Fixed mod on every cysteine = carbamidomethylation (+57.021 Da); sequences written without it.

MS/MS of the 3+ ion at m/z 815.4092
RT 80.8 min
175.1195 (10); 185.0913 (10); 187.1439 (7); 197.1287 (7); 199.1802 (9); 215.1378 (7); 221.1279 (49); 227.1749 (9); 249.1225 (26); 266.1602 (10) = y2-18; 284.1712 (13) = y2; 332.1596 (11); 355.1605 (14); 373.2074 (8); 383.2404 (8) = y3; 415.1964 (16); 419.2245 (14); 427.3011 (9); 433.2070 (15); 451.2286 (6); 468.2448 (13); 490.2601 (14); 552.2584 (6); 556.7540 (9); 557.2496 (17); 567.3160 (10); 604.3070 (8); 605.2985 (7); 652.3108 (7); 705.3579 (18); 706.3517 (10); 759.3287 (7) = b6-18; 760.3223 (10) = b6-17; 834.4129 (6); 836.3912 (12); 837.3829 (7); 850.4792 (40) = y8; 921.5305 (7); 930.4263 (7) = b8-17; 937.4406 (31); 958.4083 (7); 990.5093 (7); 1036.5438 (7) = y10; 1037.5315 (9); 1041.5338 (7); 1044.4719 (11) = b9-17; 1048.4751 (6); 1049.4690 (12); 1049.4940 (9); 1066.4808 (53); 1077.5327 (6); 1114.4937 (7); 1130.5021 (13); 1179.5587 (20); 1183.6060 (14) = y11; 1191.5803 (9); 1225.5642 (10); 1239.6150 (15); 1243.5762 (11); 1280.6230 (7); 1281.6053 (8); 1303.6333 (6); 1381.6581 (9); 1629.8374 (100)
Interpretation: QIHNM(ox)HIGNSLFDAPGAEIVHK - probable
PTMs: oxidation on M5
Formula: C107H166N32O32S
Calculated monoisotopic mass: 2443.2067 Da
Share of listed intensity explained: 15%
Backbone bonds with an ion: 5 of 21
Probably mixed in: TFTTIETMTNANSAK/2 at m/z 815.39, with b2 249.1225, y4 419.2245, y5 490.2601, y6 604.3070, y7 705.3579, y8 836.3912, y9 937.4406, y10 1066.4808, y12 1280.6230, y13 1381.6581

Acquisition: Taxon: Schistosoma mansoni. Experimental condition: material: male head; time: adult, 45 days after mouse infection; sex: male. The enzyme used for digestion was trypsin.